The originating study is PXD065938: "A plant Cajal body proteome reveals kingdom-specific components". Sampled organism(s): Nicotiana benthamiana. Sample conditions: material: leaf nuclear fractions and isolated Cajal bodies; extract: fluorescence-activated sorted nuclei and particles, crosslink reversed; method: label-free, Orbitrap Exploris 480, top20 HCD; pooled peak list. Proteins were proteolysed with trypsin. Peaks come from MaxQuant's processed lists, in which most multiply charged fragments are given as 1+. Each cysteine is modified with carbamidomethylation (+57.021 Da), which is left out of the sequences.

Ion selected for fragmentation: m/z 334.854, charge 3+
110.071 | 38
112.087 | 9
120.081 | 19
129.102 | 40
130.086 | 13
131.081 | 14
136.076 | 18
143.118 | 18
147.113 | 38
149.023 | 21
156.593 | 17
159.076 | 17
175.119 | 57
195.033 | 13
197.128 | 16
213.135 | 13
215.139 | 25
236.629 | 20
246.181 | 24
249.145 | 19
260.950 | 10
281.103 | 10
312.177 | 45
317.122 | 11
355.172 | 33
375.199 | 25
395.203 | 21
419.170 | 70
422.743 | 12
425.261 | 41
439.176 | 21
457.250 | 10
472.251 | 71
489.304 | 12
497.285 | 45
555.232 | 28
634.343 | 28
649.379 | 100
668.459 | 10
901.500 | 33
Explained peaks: y1+ +R = 175.119; y4+ +PQP = 497.285; y4++ = 249.145; y5+ +H = 634.343; y7++ +PL = 422.743; y8+ +G = 901.500; b2+ +TG = 159.076; a2+ = 131.081; Imm-H = 110.071; Imm-R-NH3 = 112.087
Best match: TGPLHPQPR (85%)
Modified residues: none; Explained intensity: 25%; Bonds covered: 5 of 8; Order taken from the database: P3-L4, P6-P8